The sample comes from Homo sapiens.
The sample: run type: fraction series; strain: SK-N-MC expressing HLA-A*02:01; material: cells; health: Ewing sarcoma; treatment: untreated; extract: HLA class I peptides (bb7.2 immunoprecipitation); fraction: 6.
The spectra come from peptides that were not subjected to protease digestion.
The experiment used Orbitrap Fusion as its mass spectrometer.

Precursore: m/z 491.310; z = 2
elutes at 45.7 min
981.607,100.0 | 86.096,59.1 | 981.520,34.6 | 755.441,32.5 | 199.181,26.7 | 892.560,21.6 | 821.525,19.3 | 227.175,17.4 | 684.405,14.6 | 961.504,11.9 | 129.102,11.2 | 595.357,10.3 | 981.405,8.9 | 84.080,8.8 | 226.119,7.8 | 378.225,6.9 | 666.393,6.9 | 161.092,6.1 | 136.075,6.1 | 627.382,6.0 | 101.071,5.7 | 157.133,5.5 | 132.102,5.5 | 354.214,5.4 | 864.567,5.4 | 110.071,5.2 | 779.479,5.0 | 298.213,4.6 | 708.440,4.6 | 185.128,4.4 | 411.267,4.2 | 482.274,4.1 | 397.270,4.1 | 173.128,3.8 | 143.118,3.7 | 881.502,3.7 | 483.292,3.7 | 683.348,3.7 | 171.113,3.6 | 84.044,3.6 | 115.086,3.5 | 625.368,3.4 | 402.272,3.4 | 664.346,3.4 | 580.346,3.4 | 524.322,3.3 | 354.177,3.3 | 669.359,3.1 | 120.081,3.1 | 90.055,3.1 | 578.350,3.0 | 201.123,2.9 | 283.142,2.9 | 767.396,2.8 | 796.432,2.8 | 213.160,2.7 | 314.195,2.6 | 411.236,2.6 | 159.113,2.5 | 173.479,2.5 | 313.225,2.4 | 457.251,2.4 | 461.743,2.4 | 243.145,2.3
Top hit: LLAGPQKIAA
Confidence: confident
Monoisotopic mass: 980.6019 Da; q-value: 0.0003; Order taken from the database: P5-Q6
What each peak is: 84.044 Q-NH3 immonium | 84.080 K-NH3 immonium | 86.096 L/I immonium | 90.055 y1 | 101.071 Q immonium | 157.133 int. LA-CO | 161.092 y2 | 185.128 int. LA | 199.181 a2 | 226.119 int. PQ | 227.175 b2 | 283.142 int. GPQ | 298.213 b3 | 313.225 int. KIA | 314.195 y6++ | 354.177 int. AGPQ | 354.214 int. PQK | 378.225 y8++ | 402.272 y4 | 411.236 int. GPQK | 411.267 b8++ | 580.346 b6 | 627.382 y6 | 684.405 y7 | 708.440 b7 | 755.441 y8 | 821.525 b8 | 864.567 a9 | 892.560 b9 | 981.607 p